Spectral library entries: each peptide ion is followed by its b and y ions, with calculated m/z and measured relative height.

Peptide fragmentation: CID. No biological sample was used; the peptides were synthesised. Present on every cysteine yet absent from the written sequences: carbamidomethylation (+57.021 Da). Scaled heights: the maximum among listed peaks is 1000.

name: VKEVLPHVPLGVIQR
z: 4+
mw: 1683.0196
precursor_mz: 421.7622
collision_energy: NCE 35
data:
  152.0924: 3  # y2(2+)
  175.1190: 62  # y1
  179.1103: 1  # b3(2+)
  208.6344: 228  # y3(2+)
  228.1707: 4  # b2
  258.1686: 64  # y4(2+)
  268.4973: 5  # b7(3+)
  285.1865: 9  # b5(2+)
  286.6794: 58  # y5(2+)
  301.5201: 2  # b8(3+)
  303.1775: 334  # y2
  333.8710: 10  # b9(3+)
  340.2101: 2  # y9(3+)
  343.2214: 1  # y6(2+)
  357.2133: 7  # b3
  371.5657: 14  # b10(3+)
  390.5729: 57  # b11(3+)
  391.7478: 5  # y7(2+)
  402.2423: 6  # b7(2+)
  410.2557: 5  # y11(3+)
  416.2616: 483  # y3
  441.2820: 2  # y8(2+)
  443.2785: 2  # y12(3+)
  451.7766: 23  # b8(2+)
  456.2816: 3  # b4
  486.2927: 6  # y13(3+)
  500.3029: 94  # b9(2+)
  515.3300: 18  # y4
  528.9910: 9  # y14(3+)
  556.8450: 79  # b10(2+)
  558.3378: 16  # y10(2+)
  569.3657: 6  # b5
  572.3515: 50  # y5
  585.3557: 863  # b11(2+)
  614.8799: 1  # y11(2+)
  634.8899: 1000  # b12(2+)
  685.4355: 1  # y6
  691.4319: 17  # b13(2+)
  755.4612: 7  # b14(2+)
  782.4883: 1  # y7
  792.9828: 1  # y14(2+)
  881.5567: 1  # y8
  902.5458: 2  # b8
  999.5986: 1  # b9
  1169.7041: 1  # b11

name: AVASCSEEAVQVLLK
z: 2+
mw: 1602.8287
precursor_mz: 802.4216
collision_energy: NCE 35
data:
  242.1499: 39  # b3
  260.1969: 211  # y2
  329.1819: 86  # b4
  373.2809: 458  # y3
  450.2816: 12  # y8(2+)
  472.3493: 431  # y4
  489.2126: 102  # b5
  514.8030: 3  # y9(2+)
  558.3190: 76  # y10(2+)
  576.2446: 59  # b6
  600.4079: 1000  # y5
  638.3343: 140  # y11(2+)
  681.8503: 452  # y12(2+)
  699.4763: 600  # y6
  705.2872: 137  # b7
  717.3689: 662  # y13(2+)
  766.9031: 47  # y14(2+)
  770.5134: 703  # y7
  834.3298: 275  # b8
  899.5560: 694  # y8
  905.3669: 357  # b9
  1004.4354: 585  # b10
  1028.5986: 467  # y9
  1115.6306: 977  # y10
  1132.4939: 303  # b11
  1231.5624: 486  # b12
  1275.6613: 407  # y11
  1344.6464: 417  # b13
  1362.6934: 354  # y12
  1433.7305: 188  # y13
  1457.7305: 216  # b14

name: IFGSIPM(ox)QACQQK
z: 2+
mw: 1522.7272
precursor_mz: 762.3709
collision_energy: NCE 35
data:
  261.1598: 15  # b2
  275.1714: 7  # y2
  318.1812: 11  # b3
  381.6818: 1  # y6(2+)
  403.2299: 6  # y3
  405.2133: 45  # b4
  455.1995: 19  # y7(2+)
  503.7259: 156  # y8(2+)
  518.2973: 94  # b5
  560.2679: 32  # y9(2+)
  563.2606: 39  # y4
  603.7839: 10  # y10(2+)
  615.3501: 3  # b6
  632.2947: 68  # y11(2+)
  634.2977: 27  # y5
  705.8289: 52  # y12(2+)
  890.4440: 8  # b8
  909.3917: 13  # y7
  961.4811: 15  # b9
  1006.4445: 1000  # y8
  1119.5286: 35  # y9
  1121.5118: 11  # b10
  1206.5605: 9  # y10
  1249.5704: 9  # b11
  1263.5820: 33  # y11
  1377.6290: 11  # b12
  1410.6504: 1  # y12

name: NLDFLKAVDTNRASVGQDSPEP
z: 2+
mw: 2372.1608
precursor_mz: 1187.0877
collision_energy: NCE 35
data:
  342.1660: 8  # y3
  343.1612: 13  # b3
  429.1980: 64  # y4
  490.2296: 27  # b4
  544.2249: 3  # y5
  571.7755: 3  # y11(2+)
  603.3137: 90  # b5
  616.3195: 8  # b11(2+)
  672.2835: 11  # y6
  694.3701: 9  # b12(2+)
  729.3050: 36  # y7
  731.4086: 43  # b6
  773.4046: 20  # b14(2+)
  786.3685: 11  # y15(2+)
  802.4457: 84  # b7
  822.9388: 24  # b15(2+)
  828.3734: 83  # y8
  885.9345: 46  # y17(2+)
  901.5142: 151  # b8
  915.4054: 93  # y9
  915.4789: 93  # b17(2+)
  942.4765: 67  # y18(2+)
  972.9923: 774  # b18(2+)
  986.4425: 19  # y10
  1016.0107: 151  # y19(2+)
  1016.5084: 803  # b19(2+)
  1016.5411: 803  # b9
  1065.0347: 70  # b20(2+)
  1073.5242: 89  # y20(2+)
  1117.5887: 27  # b10
  1129.5560: 1000  # b21(2+)
  1130.0662: 1000  # y21(2+)
  1142.5437: 58  # y11
  1231.6317: 14  # b11
  1256.5865: 29  # y12
  1357.6343: 487  # y13
  1387.7328: 74  # b12
  1458.7699: 56  # b13
  1472.6611: 213  # y14
  1545.8020: 34  # b14
  1571.7296: 171  # y15
  1642.7667: 197  # y16
  1644.8704: 211  # b15
  1701.8918: 17  # b16
  1770.8617: 84  # y17
  1829.9504: 6  # b17
  1883.9458: 15  # y18
  1944.9774: 110  # b18